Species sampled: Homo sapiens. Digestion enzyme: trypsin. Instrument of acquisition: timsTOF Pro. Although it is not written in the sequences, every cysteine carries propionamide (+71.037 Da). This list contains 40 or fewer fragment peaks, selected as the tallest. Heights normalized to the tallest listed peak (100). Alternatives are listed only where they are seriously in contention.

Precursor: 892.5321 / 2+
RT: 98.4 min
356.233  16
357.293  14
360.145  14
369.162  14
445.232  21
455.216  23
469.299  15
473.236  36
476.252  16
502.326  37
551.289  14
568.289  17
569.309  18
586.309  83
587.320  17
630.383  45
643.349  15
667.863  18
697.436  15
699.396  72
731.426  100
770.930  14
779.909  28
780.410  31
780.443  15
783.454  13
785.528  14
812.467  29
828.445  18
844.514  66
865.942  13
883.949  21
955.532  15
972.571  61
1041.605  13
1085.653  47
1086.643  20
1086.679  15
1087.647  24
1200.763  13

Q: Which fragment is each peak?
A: 502.326 y4, 630.383 y5, 731.426 y6, 844.514 y7, 972.571 y8, 1085.653 y9, 586.309 b5, 699.396 b6, 812.467 b7, 955.532 y8-NH3, 770.930 y13-NH3²⁺, 568.289 b5-H2O

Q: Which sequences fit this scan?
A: LIETELLQLTQLELK
Match confidence: 0.99

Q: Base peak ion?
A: The peak at m/z 731.426 is y6: the last 6 residues (TQLELK), charge 1+.